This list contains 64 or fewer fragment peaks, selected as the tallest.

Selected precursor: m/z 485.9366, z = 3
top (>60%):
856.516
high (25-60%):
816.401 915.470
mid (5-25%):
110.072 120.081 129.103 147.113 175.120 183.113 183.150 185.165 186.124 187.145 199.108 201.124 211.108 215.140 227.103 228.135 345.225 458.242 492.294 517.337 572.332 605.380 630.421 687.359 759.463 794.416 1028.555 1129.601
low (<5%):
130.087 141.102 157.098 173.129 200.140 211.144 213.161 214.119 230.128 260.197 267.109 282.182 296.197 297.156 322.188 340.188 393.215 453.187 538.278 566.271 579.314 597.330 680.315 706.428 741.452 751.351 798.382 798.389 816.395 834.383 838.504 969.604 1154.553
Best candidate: LNVTLVEDLHFR
Estimated confidence: 0.99
Not ruled out: none in contention
PTMs: none; Chemical formula: C66H106N18O19; Monoisotopic mass: 1454.7882 Da; Mass error: -0.1 ppm; Bonds covered: 10 of 11; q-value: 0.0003; Stretches of unproven order: L1-N2
Peak identities: 175.12 (y1); 322.19 (y2); 230.13 (y3^2); 572.33 (y4); 687.36 (y5); 816.40 (y6); 915.47 (y7); 458.24 (y7^2); 1028.56 (y8); 1129.60 (y9); 228.14 (b2); 798.39 (y6-H2O); 211.11 (b2-NH3); 200.14 (a2); 110.07 (Imm-H); 120.08 (Imm-F)

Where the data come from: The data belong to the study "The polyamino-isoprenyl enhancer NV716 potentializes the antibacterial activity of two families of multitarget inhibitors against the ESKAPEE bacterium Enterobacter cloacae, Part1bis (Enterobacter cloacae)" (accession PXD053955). Species of origin: Enterobacter cloacae. Sample details: strain: ATCC 23355; material: cell lysate; extract: streptavidin enrichment of click-labelled proteins. Proteins were subjected to digestion with trypsin. Acquired on Q Exactive Plus. The peak lists were processed by MaxQuant, which moves fragments of known charge to their 1+ m/z.